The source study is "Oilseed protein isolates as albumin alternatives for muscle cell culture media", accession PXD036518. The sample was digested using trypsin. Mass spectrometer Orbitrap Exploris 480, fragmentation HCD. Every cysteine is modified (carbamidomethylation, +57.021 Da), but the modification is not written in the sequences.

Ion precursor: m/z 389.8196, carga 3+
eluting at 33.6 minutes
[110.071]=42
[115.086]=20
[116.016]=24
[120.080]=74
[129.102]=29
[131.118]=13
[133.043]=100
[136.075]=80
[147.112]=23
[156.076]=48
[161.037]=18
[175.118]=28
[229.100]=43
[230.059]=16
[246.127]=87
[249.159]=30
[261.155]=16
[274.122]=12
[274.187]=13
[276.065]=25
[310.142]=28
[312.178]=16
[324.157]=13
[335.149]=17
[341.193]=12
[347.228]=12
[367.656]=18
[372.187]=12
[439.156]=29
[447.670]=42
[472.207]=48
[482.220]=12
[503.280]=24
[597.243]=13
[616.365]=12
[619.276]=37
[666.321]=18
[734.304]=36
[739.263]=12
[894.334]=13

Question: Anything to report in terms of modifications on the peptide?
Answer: The answer is no.

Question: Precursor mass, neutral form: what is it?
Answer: 1166.437 Da. Working: subtract the proton mass 1.00728 from the m/z, then multiply by 3.

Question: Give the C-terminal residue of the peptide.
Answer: It is histidine (H).

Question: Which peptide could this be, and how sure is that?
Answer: CLCDFCRH
Probability correct: 0.99
Lower-ranked matches: nothing close

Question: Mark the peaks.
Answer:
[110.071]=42 [imm. H]
[115.086]=20 [unassigned]
[116.016]=24 [unassigned]
[120.080]=74 [imm. F]
[129.102]=29 [unassigned]
[131.118]=13 [unassigned]
[133.043]=100 [a1]
[136.075]=80 [unassigned]
[147.112]=23 [unassigned]
[156.076]=48 [y1]
[161.037]=18 [unassigned]
[175.118]=28 [unassigned]
[229.100]=43 [unassigned]
[230.059]=16 [unassigned]
[246.127]=87 [a2]
[249.159]=30 [unassigned]
[261.155]=16 [unassigned]
[274.122]=12 [b2]
[274.187]=13 [unassigned]
[276.065]=25 [internal CD]
[310.142]=28 [y4++]
[312.178]=16 [y2]
[324.157]=13 [unassigned]
[335.149]=17 [unassigned]
[341.193]=12 [unassigned]
[347.228]=12 [unassigned]
[367.656]=18 [y5++]
[372.187]=12 [unassigned]
[439.156]=29 [y6-NH3++]
[447.670]=42 [y6++]
[472.207]=48 [y3]
[482.220]=12 [unassigned]
[503.280]=24 [unassigned]
[597.243]=13 [unassigned]
[616.365]=12 [unassigned]
[619.276]=37 [y4]
[666.321]=18 [unassigned]
[734.304]=36 [y5]
[739.263]=12 [unassigned]
[894.334]=13 [y6]

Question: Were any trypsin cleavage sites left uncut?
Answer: 1 skipped, after R7.

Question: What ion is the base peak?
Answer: The ion a1 accounts for m/z 133.043: the first residue (C), charge 1+, minus CO.

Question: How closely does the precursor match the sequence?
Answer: The deviation from the calculated m/z of 389.8213 is -4.3 ppm.